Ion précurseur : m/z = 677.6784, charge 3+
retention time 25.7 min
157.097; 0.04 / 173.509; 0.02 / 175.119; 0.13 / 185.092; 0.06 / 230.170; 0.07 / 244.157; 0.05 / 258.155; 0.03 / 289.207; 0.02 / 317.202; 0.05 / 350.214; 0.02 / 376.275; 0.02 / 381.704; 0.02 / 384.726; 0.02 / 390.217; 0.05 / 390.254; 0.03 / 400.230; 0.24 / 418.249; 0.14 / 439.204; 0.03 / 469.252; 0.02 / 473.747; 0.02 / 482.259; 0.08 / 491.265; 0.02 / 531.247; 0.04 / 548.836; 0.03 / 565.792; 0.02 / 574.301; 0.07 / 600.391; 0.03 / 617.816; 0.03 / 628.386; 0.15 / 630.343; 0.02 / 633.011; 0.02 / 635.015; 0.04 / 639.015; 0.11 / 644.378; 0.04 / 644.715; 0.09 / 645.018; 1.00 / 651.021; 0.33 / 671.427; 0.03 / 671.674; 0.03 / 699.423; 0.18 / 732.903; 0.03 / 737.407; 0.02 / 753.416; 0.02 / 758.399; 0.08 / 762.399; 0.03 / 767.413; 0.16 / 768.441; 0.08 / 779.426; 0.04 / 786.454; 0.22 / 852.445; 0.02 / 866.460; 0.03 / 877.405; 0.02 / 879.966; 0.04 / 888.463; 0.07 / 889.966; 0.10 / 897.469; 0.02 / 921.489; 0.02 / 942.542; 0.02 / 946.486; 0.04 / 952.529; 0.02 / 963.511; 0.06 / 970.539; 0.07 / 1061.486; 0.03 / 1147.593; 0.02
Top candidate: (+229.16)-STPLASPSPSPGRS(+79.97)PQR [high, 99%]
Elemental formula: C80[13C]4H141N25[15N]O30P
Intensity explained: 73%
Cleavages seen: 10 of 16
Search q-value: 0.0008
From protein: Protein ELYS (AHCTF1, Q8WYP5)
Taxon: Homo sapiens
Labelled peaks: 645.018 is p-H3PO4(3+); 400.230 is y3; 786.454 is b6; 699.423 is b5; 767.413 is b14-H3PO4(2+); 628.386 is b4; 418.249 is b2; 175.119 is y1; 768.441 is b6-H2O; 482.259 is y9-H3PO4(2+); 758.399 is y15-H3PO4(2+); 574.301 is y11-H3PO4(2+); 230.170 is cleaved tag; 970.539 is b8; 963.511 is y9-H3PO4; 185.092 is int(SP); 317.202 is b1; 390.217 is y7-H3PO4(2+); 157.097 is int(SP-CO); 779.426 is y7-H3PO4; 531.247 is y9(2+); 879.966 is b16-H3PO4(2+); 439.204 is y7(2+); 671.427 is a5; 617.816 is y12-H3PO4(2+); 600.391 is a4; 732.903 is b13(2+); 390.254 is a2; 1061.486 is y9; 671.674 is p-H2O(3+); 866.460 is y8-H3PO4; 469.252 is y4-H3PO4; 877.405 is y7; 952.529 is b8-H2O; 1147.593 is y11-H3PO4; 942.542 is a8; 289.207 is a1

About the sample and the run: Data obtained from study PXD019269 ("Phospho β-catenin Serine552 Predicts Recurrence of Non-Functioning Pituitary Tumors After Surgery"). Sample origin: Homo sapiens. The sample: material: pituitary tumour tissue; clinical group: non-functioning pituitary tumour; extract: TiO2 phosphopeptide enrichment; tmt channels: non-invasive/non-recurrent (126), invasive (127, 129), recurrent (130); fraction: bRPLC fraction 2. The peptides result from digestion with trypsin. Run on LTQ Orbitrap, fragmented with HCD.